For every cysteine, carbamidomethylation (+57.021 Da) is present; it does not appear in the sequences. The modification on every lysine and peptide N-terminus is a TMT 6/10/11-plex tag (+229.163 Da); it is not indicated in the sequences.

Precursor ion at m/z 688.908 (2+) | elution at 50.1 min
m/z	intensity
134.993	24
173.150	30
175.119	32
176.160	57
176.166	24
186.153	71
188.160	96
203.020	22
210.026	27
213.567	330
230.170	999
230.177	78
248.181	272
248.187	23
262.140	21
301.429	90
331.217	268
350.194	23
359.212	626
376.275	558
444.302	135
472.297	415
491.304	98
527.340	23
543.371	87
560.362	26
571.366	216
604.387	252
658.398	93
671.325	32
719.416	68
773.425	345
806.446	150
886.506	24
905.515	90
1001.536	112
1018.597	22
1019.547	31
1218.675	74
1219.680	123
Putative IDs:
1. ELVSDLDK (high)
Modifications: only the fixed ones; Chemical formula: C55[13C]8H107N11[15N]2O20; Backbone bonds with an ion: 7 of 7; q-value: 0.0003; Protein match: Serine protease inhibitor A3N (Serpina3n, Q91WP6); Location: 192-199; Species: Mus musculus; Observed mass: 1375.801 Da; Order taken from the database: none
Identified fragments:
376.275 → y1 +K
491.304 → y2 +D
604.387 → y3 +L
719.416 → y4 +D
806.446 → y5 +S
905.515 → y6 +V
1018.597 → y7 +L
359.212 → b1 +E
472.297 → b2 +L
571.366 → b3 +V
658.398 → b4 +S
773.425 → b5 +D
886.506 → b6 +L
1001.536 → b7 +D
331.217 → a1
444.302 → a2
543.371 → a3
230.170 → cleaved tag

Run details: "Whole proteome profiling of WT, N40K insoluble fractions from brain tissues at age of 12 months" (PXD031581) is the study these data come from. The sample is from Mus musculus. The sample: run type: fraction series; material: hippocampus; time: 12 months of age; extract: RIPA-insoluble fraction (8 M urea, 2% SDS); tmt mix: wild type and N40K transgenic; fraction: 34. The proteins were cleaved with trypsin. The mass spectrometer used was Q Exactive HF, with HCD as the fragmentation method.